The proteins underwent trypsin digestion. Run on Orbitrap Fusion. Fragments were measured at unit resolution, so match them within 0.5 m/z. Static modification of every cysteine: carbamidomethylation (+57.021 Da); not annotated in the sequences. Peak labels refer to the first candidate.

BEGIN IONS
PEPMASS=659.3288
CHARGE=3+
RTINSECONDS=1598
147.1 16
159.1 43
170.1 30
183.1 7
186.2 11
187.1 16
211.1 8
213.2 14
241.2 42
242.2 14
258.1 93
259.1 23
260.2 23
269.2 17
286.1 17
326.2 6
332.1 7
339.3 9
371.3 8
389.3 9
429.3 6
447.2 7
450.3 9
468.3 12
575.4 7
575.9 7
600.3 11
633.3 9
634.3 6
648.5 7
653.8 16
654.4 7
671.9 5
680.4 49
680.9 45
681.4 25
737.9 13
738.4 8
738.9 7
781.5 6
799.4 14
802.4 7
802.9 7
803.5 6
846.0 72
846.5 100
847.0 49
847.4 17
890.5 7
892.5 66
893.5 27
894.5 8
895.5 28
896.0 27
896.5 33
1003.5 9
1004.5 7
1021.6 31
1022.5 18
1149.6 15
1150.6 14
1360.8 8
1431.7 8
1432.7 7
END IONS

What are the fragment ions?
147.1 (y1), 159.1 (imm(W)), 187.1 (b3^2), 258.1 (a2), 260.2 (y2), 269.2 (b2-NH3), 286.1 (b2), 371.3 (y3-H2O), 389.3 (y3), 575.4 (y9^2), 648.5 (b11^2), 680.4 (y11^2), 681.4 (y5), 737.9 (y12^2), 799.4 (a7), 802.4 (y13^2), 846.0 (y14^2), 892.5 (y7), 893.5 (y7 M+1), 895.5 (y15^2), 1003.5 (y8-H2O), 1021.6 (y8), 1022.5 (y8 M+1), 1149.6 (y9)

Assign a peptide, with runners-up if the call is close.
WVSEDPLKEPNYEEIK [99%]

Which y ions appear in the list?
y1, y2, y3, y5, y7, y8, y9, y11, y12, y13, y14 and y15.

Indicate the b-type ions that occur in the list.
b2, b3 and b11.

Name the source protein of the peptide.
Alkyl hydroperoxide reductase/ Thiol specific antioxidant/ Mal allergen (Nmar_0275, A9A343), residues 135 to 150.

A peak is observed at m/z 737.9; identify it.
m/z 737.9 represents y12^2, namely the last 12 residues (DPLKEPNYEEIK), charge 2+.